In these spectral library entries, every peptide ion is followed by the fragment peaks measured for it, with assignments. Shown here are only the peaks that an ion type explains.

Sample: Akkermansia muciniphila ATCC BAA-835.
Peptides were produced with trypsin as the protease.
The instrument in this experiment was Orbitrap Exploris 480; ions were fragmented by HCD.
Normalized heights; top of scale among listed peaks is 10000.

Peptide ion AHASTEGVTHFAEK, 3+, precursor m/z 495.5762
(102.055 1311) [imm E]
(110.071 3791) [imm H]
(129.102 2808) [y1-H2O+]
(130.086 2149) [y1-NH3+]
(147.113 2398) [y1+]
(181.108 2677) [a2+]
(209.103 10000) [b2+]
(231.097 466) [int(TE)]
(239.114 576) [int(TH)]
(258.143 756) [y2-H2O+]
(276.155 497) [y2+]
(280.140 2457) [b3+]
(285.136 550) [int(HF)]
(316.163 1610) [y5++]
(347.192 1465) [y3+]
(366.686 2049) [y6++]
(386.183 611) [int(THF)]
(444.730 1441) [y8++]
(450.209 896) [b5-H2O+]
(457.221 574) [int(THFA)]
(468.221 622) [b5+]
(471.896 4483) [y13+++]
(485.216 543) [int(HFAE)]
(487.233 487) [b10-H2O++]
(500.250 673) [y9-H2O++]
(509.253 671) [y9++]
(550.768 826) [y10-H2O++]
(559.773 937) [y10++]
(569.768 989) [b11++]
(603.293 1414) [y11++]
(605.285 590) [b12++]
(629.809 513) [y12-H2O++]
(631.321 2963) [y5+]
(636.278 696) [b7-H2O+]
(638.811 2246) [y12++]
(654.285 2996) [b7+]
(714.358 582) [y6-H2O+]
(725.360 511) [a8+]
(732.367 5389) [y6+]
(753.354 1022) [b8+]
(854.403 591) [b9+]
(888.455 2979) [y8+]
(1017.502 1280) [y9+]
(1118.553 567) [y10+]
P(correct): 99%

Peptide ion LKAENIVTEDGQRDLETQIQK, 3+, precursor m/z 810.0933
(101.071 496) [imm Q]
(129.102 10000) [y1-H2O+]
(130.087 446) [y1-NH3+]
(147.113 882) [y1+]
(225.159 327) [b2-NH3+]
(228.134 796) [int(NI)]
(242.151 320) [int(QI)]
(242.186 2179) [b2+]
(257.161 652) [y2-H2O+]
(258.144 1058) [y2-NH3+]
(275.171 1404) [y2+]
(313.224 731) [b3+]
(315.130 550) [int(AEN)]
(357.176 659) [int(ENI)]
(388.256 762) [y3+]
(428.213 641) [int(AENI)]
(442.269 508) [b4+]
(539.282 523) [b5-NH3+]
(556.305 411) [b5+]
(617.362 660) [y5+]
(658.352 1999) [y11++]
(669.396 679) [b6+]
(715.866 417) [y12++]
(768.472 352) [b7+]
(772.400 2610) [y20+++]
(780.380 339) [y13++]
(804.424 986) [precursor-NH3+++]
(830.911 1616) [y14++]
(880.448 3284) [y15++]
(906.461 605) [b16++]
(906.957 754) [b16++ 13C]
(936.990 1240) [y16++]
(956.991 370) [b17++]
(994.009 1917) [y17++]
(1012.023 351) [b18-H2O++]
(1012.501 502) [b18-NH3++]
(1021.016 1276) [b18++]
(1050.011 387) [y18-NH3++]
(1058.533 1816) [y18++]
(1077.557 710) [b19++]
(1085.045 319) [y19-H2O++]
(1085.544 799) [y19-NH3++]
(1094.056 7989) [y19++]
(1113.573 613) [b10+]
(1315.703 380) [y11+]
P(correct): 99%